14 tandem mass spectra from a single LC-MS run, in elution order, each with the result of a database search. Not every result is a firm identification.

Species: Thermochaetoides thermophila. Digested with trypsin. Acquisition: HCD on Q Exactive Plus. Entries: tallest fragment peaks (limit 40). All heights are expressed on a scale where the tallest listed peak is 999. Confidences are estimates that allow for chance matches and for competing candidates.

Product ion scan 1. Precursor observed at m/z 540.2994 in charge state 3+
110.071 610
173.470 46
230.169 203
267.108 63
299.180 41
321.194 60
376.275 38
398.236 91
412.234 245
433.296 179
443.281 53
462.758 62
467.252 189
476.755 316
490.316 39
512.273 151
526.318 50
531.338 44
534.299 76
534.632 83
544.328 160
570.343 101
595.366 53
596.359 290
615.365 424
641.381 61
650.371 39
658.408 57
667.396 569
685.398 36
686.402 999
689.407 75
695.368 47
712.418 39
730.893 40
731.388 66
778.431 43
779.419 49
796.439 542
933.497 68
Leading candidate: unassigned

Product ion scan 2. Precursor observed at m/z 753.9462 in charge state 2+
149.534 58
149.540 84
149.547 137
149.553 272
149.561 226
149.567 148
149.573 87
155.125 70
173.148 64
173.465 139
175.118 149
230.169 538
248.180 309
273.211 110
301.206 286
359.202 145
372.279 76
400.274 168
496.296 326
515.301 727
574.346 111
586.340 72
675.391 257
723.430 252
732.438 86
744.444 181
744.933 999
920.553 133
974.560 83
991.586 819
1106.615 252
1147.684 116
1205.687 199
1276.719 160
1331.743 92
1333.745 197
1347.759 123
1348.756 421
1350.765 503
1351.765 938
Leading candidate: [+229.1629]-AVDAGFK[+229.1629]PSR with an M+1 precursor
Confidence: 99%
Could also be: none in contention
Modifications: a TMT 6/10/11-plex tag on the N-terminus and a TMT 6/10/11-plex tag on K7 | Formula: C62[13C]8H114N16[15N]2O18 | Species: Chaetomium thermophilum
Labelled peaks: 175.118 is y1+, 230.169 is tag ion, 273.211 is a1+, 301.206 is b1+, 359.202 is y3+, 372.279 is a2+, 400.274 is b2+, 496.296 is y7++, 515.301 is b3+, 574.346 is b7++, 586.340 is b4+, 744.444 is precursor-H2O++, 744.933 is precursor-NH3++, 920.553 is y6+, 974.560 is y7-NH3+, 991.586 is y7+, 1106.615 is y8+, 1147.684 is b7+, 1205.687 is y9+

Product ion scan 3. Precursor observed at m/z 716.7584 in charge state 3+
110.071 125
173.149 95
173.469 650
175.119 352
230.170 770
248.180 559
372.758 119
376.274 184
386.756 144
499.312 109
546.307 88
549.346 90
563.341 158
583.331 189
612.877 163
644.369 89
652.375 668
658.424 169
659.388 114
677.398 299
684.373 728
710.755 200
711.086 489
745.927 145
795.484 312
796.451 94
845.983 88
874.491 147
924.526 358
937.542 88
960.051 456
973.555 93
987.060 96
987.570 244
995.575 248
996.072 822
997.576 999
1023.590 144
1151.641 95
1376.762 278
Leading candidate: no reliable match

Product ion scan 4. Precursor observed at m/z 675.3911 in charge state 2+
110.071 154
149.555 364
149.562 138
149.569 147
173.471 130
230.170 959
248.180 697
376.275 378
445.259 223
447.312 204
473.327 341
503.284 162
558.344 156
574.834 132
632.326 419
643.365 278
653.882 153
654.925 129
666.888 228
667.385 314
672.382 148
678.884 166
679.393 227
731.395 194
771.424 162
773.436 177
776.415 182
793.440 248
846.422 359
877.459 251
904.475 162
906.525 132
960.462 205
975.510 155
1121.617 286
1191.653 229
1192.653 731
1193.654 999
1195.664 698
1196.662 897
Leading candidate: [+229.1629]-PSSGFATPK[+229.1629]
Confidence: 50%
Could also be: other [50%]
Labelled peaks: 230.170 is tag ion, 376.275 is y1+, 473.327 is y2+, 503.284 is y8-H2O++, 666.888 is precursor-NH3++, 667.385 is precursor-NH3++ iso1, 776.415 is b6+, 877.459 is b7+

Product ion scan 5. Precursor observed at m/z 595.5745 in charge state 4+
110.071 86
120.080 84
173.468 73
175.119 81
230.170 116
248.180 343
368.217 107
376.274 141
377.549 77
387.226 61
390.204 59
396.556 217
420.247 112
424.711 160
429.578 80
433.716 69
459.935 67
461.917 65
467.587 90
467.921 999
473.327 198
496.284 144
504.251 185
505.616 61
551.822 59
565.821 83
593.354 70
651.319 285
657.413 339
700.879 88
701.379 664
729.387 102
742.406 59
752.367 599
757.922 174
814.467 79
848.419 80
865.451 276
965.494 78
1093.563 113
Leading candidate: [+229.1629]-K[+229.1629]YEGH[+57.0215]GVDILTFNQSR
Confidence: 55%
Could also be: [+229.1629]-K[+229.1629]YE[+57.0215]GHGVDILTFNQSR [15%]; other [30%]
The peaks do not settle the modification site.
Labelled peaks under the best match: 110.071 is immonium H, 120.080 is immonium F, 175.119 is y1+, 230.170 is tag ion, 377.549 is b5+++, 390.204 is y3+, 396.556 is b6+++, 424.711 is y7-NH3++, 429.578 is b7+++, 467.921 is b8+++, 504.251 is y4+, 505.616 is b9+++, 565.821 is b5++, 651.319 is y5+, 701.379 is b8++, 752.367 is y6+, 757.922 is b9++, 814.467 is b10++, 848.419 is y7-NH3+, 865.451 is y7+, 1093.563 is y9+

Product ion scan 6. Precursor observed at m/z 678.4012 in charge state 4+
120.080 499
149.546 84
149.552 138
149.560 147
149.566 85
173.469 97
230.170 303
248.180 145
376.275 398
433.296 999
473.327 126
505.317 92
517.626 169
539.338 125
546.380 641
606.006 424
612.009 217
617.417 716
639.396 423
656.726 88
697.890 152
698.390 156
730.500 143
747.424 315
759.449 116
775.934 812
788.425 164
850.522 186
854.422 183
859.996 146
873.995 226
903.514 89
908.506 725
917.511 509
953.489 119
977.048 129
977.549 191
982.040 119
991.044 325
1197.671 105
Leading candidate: [+229.1629]-EAGFH[+57.0215]TRPVLVGPVSFLALGK[+229.1629]
Confidence: 50%
Could also be: [+229.1629]-E[+57.0215]AGFHTRPVLVGPVSFLALGK[+229.1629] [10%]; other [40%]
The peaks do not settle the modification site.
Labelled peaks under the best match: 120.080 is immonium F, 230.170 is tag ion, 376.275 is y1+, 433.296 is y2+, 517.626 is b12+++, 546.380 is y3+, 612.009 is b15+++, 617.417 is y4+, 697.890 is b10++, 698.390 is b10++ iso1, 730.500 is y5+, 747.424 is b11++, 775.934 is b12++, 873.995 is b14++, 908.506 is b15-H2O++, 917.511 is b15++, 982.040 is b16-H2O++, 991.044 is b16++

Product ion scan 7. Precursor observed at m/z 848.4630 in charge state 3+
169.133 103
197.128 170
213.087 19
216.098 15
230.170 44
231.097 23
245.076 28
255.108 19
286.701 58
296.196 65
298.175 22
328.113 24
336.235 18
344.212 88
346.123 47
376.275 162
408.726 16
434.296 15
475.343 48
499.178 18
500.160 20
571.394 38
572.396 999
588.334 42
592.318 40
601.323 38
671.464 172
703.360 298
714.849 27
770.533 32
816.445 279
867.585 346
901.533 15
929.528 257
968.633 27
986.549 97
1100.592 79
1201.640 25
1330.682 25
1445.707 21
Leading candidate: [+229.1629]-NPFDILGNTEDETPVVPVK[+229.1629] with an M+1 precursor
Confidence: 99%
Could also be: none in contention
Modifications: a TMT 6/10/11-plex tag on the N-terminus and a TMT 6/10/11-plex tag on K19 | Formula: C109[13C]8H186N24[15N]2O36 | Species: Chaetomium thermophilum
Labelled peaks: 169.133 is int. PV-CO, 197.128 is int. PV, 213.087 is int. TE-H2O, 216.098 is int. NT, 230.170 is tag ion, 231.097 is int. TE, 245.076 is int. ED, 286.701 is y3++, 296.196 is int. PVV, 298.175 is int. TPV, 328.113 is int. TED-H2O, 336.235 is y4++, 344.212 is b1+, 346.123 is int. TED, 376.275 is y1+, 434.296 is y6++, 475.343 is y2+, 572.396 is y3+, 588.334 is b3+, 671.464 is y4+, 703.360 is b4+, 770.533 is y5+, 816.445 is b5+, 867.585 is y6+, 901.533 is a6+, 929.528 is b6+, 968.633 is y7+, 986.549 is b7+, 1100.592 is b8+, 1201.640 is b9+, 1330.682 is b10+, 1445.707 is b11+

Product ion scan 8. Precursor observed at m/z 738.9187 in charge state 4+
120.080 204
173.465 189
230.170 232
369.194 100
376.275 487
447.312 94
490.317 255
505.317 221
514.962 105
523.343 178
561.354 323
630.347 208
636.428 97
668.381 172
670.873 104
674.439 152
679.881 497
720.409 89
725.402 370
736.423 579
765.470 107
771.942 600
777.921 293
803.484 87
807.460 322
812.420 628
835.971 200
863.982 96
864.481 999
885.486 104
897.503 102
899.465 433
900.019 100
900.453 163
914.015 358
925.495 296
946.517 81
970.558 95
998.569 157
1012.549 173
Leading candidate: [+229.1629]-K[+229.1629]GELEEDVLAAGGVIISSGYEK[+229.1629] with an M+1 precursor
Confidence: 99%
Could also be: none in contention
Modifications: a TMT 6/10/11-plex tag on the N-terminus, a TMT 6/10/11-plex tag on K1 and a TMT 6/10/11-plex tag on K22 | Formula: C123[13C]12H222N27[15N]3O42 | Species: Chaetomium thermophilum
Labelled peaks: 230.170 is tag ion, 376.275 is y1+, 505.317 is y2+, 630.347 is b7++, 668.381 is y3+, 670.873 is b8-H2O++, 679.881 is b8++, 725.402 is y4+, 736.423 is b9++, 771.942 is b10++, 807.460 is b11++, 835.971 is b12++, 864.481 is b13++, 899.465 is y6+, 914.015 is b14++, 970.558 is b15++, 1012.549 is y7+

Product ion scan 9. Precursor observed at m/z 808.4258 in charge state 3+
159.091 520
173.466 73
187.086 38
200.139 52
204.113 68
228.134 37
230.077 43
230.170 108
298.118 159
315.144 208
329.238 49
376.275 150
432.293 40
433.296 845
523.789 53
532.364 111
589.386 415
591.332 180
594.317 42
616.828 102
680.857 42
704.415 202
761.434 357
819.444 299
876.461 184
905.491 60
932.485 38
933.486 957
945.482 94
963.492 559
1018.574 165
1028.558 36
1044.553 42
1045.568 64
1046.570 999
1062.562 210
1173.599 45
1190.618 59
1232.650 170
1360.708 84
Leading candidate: [+229.1629]-VFDLDNIWQVSDGDGVGK[+229.1629] with an M+1 precursor
Confidence: 99%
Could also be: none in contention
Modifications: a TMT 6/10/11-plex tag on the N-terminus and a TMT 6/10/11-plex tag on K18 | Formula: C103[13C]8H170N24[15N]2O34 | Species: Chaetomium thermophilum
Labelled peaks: 159.091 is immonium W, 200.139 is int. NI-CO, 228.134 is int. NI, 230.077 is int. DN, 230.170 is tag ion, 315.144 is int. WQ, 329.238 is b1+, 376.275 is y1+, 433.296 is y2+, 532.364 is y3+, 589.386 is y4+, 591.332 is b3+, 704.415 is b4+, 761.434 is y6+, 819.444 is b5+, 876.461 is y7+, 905.491 is a6+, 933.486 is b6+, 945.482 is y8-H2O+, 963.492 is y8+, 1018.574 is a7+, 1028.558 is b7-H2O+, 1044.553 is y9-H2O+, 1046.570 is b7+, 1062.562 is y9+, 1173.599 is y10-NH3+, 1190.618 is y10+, 1232.650 is b8+, 1360.708 is b9+

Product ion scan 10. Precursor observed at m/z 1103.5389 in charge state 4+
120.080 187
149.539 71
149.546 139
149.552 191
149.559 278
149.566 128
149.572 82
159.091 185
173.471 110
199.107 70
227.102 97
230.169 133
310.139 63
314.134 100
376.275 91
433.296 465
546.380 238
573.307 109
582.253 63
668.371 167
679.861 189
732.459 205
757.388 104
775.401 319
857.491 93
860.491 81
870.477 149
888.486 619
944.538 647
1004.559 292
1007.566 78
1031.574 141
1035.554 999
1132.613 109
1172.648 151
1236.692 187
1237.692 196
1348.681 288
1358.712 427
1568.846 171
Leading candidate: [+229.1629]-IDDTTIFPTDPN[+0.9840]GVSYADNPAFC[+57.0215]TPLPETSPDWLGK[+229.1629]
Confidence: 65%
Could also be: [+229.1629]-IDDTTIFPTDPNGVSYADNPAFC[+57.0215]TPLPETSPDWLGK[+229.1629] with an M+1 precursor [15%]; [+229.1629]-IDDTTIFPTDPNGVSYADN[+0.9840]PAFC[+57.0215]TPLPETSPDWLGK[+229.1629] [10%]
The extra dalton could be deamidation or an isotope peak.
Species: Chaetomium thermophilum
Labelled peaks under the best match: 120.080 is immonium F, 159.091 is immonium W, 199.107 is int. PT, 227.102 is int. PE, 230.169 is tag ion, 314.134 is int. PTD, 376.275 is y1+, 433.296 is y2+, 546.380 is y3+, 573.307 is b3+, 679.861 is y10++, 732.459 is y4+, 757.388 is b5-H2O+, 775.401 is b5+, 860.491 is a6+, 870.477 is b6-H2O+, 888.486 is b6+, 944.538 is y6+, 1031.574 is y7+, 1035.554 is b7+, 1132.613 is b8+, 1348.681 is b10+, 1358.712 is y10+, 1568.846 is y12+

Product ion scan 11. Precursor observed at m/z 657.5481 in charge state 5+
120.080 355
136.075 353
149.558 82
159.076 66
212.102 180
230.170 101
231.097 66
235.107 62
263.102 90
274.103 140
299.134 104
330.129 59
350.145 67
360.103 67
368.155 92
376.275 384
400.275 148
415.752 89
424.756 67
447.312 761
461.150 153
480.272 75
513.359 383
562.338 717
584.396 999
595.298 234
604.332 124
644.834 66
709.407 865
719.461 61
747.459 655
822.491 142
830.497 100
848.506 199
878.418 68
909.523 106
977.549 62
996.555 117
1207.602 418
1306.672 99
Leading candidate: [+229.1629]-GILAYTEDDVVSADLLGNPNSSIFDAK[+229.1629] with an M+1 precursor
Confidence: 95%
Could also be: none in contention
Modifications: a TMT 6/10/11-plex tag on the N-terminus and a TMT 6/10/11-plex tag on K27 | Formula: C140[13C]8H234N32[15N]2O49 | Species: Chaetomium thermophilum
Labelled peaks: 120.080 is immonium F, 136.075 is immonium Y, 159.076 is int. SA, 212.102 is int. NP, 230.170 is tag ion, 231.097 is int. TE, 235.107 is int. AY, 263.102 is int. FD, 274.103 is int. SAD, 299.134 is int. PNS, 330.129 is int. DDV, 360.103 is int. EDD, 376.275 is y1+, 400.275 is b2+, 447.312 is y2+, 461.150 is int. TEDD, 513.359 is b3+, 562.338 is y3+, 584.396 is b4+, 604.332 is y9++, 709.407 is y4+, 719.461 is a5+, 747.459 is b5+, 822.491 is y5+, 830.497 is b6-H2O+, 848.506 is b6+, 909.523 is y6+, 977.549 is b7+, 996.555 is y7+, 1207.602 is b9+, 1306.672 is b10+

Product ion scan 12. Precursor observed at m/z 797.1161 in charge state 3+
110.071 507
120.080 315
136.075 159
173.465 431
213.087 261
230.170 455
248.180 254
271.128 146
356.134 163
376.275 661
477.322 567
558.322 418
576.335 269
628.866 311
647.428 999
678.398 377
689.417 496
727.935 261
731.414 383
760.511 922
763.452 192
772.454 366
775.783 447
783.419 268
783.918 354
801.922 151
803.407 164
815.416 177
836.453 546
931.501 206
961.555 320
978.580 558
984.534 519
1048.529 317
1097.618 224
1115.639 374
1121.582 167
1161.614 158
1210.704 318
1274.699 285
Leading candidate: [+229.1629]-FQALM[+15.9949]PDILHW[+31.9898]LGITK[+229.1629]
Confidence: 90%
Could also be: none in contention
Modifications: a TMT 6/10/11-plex tag on the N-terminus, oxidation on M5, dioxidation on W11 and a TMT 6/10/11-plex tag on K16 | Formula: C106[13C]8H179N23[15N]2O28S | Species: Chaetomium thermophilum
Labelled peaks: 110.071 is immonium H, 120.080 is immonium F, 213.087 is int. PD, 230.170 is tag ion, 356.134 is int. HW[+31.9898], 376.275 is y1+, 477.322 is y2+, 558.322 is y7++, 576.335 is b3+, 647.428 is y4+, 689.417 is b4+, 760.511 is y5+, 772.454 is b5-CH4SO+, 775.783 is precursor-CH4SO+++, 815.416 is b11++, 836.453 is b5+, 961.555 is y6-NH3+, 978.580 is y6+, 984.534 is b7-CH4SO+, 1048.529 is b7+, 1097.618 is b8-CH4SO+, 1115.639 is y7+, 1161.614 is b8+, 1210.704 is y8-H2O+, 1274.699 is b9+

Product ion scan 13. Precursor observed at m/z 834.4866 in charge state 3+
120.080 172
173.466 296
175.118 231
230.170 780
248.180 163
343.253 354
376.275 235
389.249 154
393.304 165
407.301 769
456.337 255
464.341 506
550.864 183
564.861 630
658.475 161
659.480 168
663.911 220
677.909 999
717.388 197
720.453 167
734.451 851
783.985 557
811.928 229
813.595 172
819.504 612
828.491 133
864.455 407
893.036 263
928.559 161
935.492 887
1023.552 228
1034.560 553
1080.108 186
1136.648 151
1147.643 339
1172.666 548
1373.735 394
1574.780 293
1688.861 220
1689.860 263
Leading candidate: [+229.1629]-LLK[+229.1629]PW[+31.9898]PELVAFAQELTR
Confidence: 90%
Could also be: none in contention
Modifications: a TMT 6/10/11-plex tag on the N-terminus, a TMT 6/10/11-plex tag on K3 and dioxidation on W5 | Formula: C112[13C]8H191N25[15N]2O30 | Species: Chaetomium thermophilum
Labelled peaks: 120.080 is immonium F, 175.118 is y1+, 230.170 is tag ion, 343.253 is b1+, 389.249 is y3+, 407.301 is b3++, 456.337 is b2+, 564.861 is b5++, 677.909 is b7++, 717.388 is y6+, 734.451 is b8++, 783.985 is b9++, 813.595 is b3+, 819.504 is b10++, 828.491 is precursor-H2O+++, 864.455 is y7+, 893.036 is b11++, 928.559 is b12++, 935.492 is y8+, 1034.560 is y9+, 1080.108 is y16++, 1147.643 is y10+, 1373.735 is y12+, 1574.780 is y13-NH3+, 1688.861 is y14+, 1689.860 is y14+ iso1

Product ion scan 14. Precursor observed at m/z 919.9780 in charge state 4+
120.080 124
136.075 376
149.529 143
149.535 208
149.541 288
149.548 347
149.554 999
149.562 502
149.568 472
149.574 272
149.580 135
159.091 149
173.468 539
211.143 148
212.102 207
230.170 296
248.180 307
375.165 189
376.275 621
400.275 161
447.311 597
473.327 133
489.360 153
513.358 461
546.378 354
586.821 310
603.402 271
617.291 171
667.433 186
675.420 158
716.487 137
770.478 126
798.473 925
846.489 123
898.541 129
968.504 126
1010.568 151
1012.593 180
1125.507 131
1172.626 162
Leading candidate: [+229.1629]-GLLPGMPNYLEYYPLLQAFNGGSM[+15.9949]EEVAK[+229.1629] with an M+1 precursor
Confidence: 85%
Could also be: other [15%]
Modifications: a TMT 6/10/11-plex tag on the N-terminus, oxidation on M24 and a TMT 6/10/11-plex tag on K29 | Formula: C163[13C]8H261N35[15N]2O48S2 | Species: Chaetomium thermophilum
Labelled peaks: 120.080 is immonium F, 136.075 is immonium Y, 230.170 is tag ion, 375.165 is int. PNY, 376.275 is y1+, 400.275 is b2+, 447.311 is y2+, 513.358 is b3+, 546.378 is y3+, 617.291 is int. PNYLE, 667.433 is b5+, 675.420 is y4+, 770.478 is a6+, 798.473 is b6+, 968.504 is y16++, 1172.626 is b9+